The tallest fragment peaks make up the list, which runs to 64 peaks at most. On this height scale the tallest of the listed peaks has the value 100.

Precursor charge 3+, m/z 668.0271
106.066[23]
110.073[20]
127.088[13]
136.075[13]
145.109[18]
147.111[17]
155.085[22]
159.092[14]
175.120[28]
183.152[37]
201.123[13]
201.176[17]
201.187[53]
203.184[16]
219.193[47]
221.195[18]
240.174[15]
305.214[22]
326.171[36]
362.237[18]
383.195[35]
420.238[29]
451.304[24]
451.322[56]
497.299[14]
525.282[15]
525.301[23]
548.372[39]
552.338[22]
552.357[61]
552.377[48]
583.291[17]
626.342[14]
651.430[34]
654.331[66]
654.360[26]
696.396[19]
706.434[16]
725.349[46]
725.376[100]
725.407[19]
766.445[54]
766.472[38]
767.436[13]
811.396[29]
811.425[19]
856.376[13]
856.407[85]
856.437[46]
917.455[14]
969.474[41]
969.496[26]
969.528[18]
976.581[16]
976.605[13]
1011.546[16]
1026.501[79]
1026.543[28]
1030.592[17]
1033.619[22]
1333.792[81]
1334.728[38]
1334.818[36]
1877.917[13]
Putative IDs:
#1 [iTRAQ8plex]-GYEAMLGPIDVTK[iTRAQ8plex] (near certain)
Formula: C76[13C]14H148N20[15N]2O26S
Theoretical neutral mass: 2001.1066 Da
Precursor error: -23.5 ppm
Intensity explained: 36%
Bond coverage: 11 of 12
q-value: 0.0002
Measured neutral mass: 2001.059 Da
Residues the ladder does not order: P8-I9
Marked peaks:
136.075	immonium Y
305.214	tag ion
326.171	PID internal
362.237	b1
383.195	GPID internal
451.322	y1
497.299	a2
525.301	b2
552.357	y2
626.342	a3
651.430	y3
654.331	b3
725.376	b4
766.472	y4
856.407	b5
969.496	b6
976.605	y6
1026.543	b7
1033.619	y7

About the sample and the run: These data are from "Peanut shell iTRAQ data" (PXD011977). The biological material was derived from Arachis hypogaea. Sample details: run type: fraction series; material: shell; extract: high-pH reversed-phase peptide fraction; itraq channels: mixed treatment conditions. Proteins were subjected to digestion with trypsin. Mass spectrometer used: TripleTOF 5600.